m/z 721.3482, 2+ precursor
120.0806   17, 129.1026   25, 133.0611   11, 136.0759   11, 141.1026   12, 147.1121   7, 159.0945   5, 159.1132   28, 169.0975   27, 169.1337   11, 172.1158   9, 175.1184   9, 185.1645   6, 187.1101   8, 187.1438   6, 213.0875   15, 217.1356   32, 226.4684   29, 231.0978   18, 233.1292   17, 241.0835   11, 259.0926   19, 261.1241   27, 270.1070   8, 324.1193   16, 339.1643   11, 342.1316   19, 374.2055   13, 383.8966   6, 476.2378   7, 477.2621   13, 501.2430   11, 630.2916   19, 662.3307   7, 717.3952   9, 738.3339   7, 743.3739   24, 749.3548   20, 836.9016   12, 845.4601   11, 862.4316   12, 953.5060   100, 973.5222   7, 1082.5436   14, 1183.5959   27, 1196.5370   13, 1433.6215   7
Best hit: EETEPLLEYYR [99%]
PTMs: none; Chemical formula: C65H96N14O23; Precursor neutral mass: 1440.682 Da
Interpreted peaks: 136.0759: immonium Y, 175.1184: y1, 231.0978: a2, 241.0835: b2-H2O, 259.0926: b2, 342.1316: b3-H2O, 477.2621: y7++, 501.2430: y3, 630.2916: y4, 743.3739: y5, 953.5060: y7, 1082.5436: y8, 1183.5959: y9

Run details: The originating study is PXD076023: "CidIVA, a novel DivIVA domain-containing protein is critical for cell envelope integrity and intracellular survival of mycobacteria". Experimental condition: organism: Mycobacterium smegmatis; material: cell lysate immunoprecipitate; treatment: anti-FLAG pull-down; time: 12 h growth. The proteins underwent trypsin digestion. The peptide ions were fragmented by HCD; the mass spectrometer was orbitrap.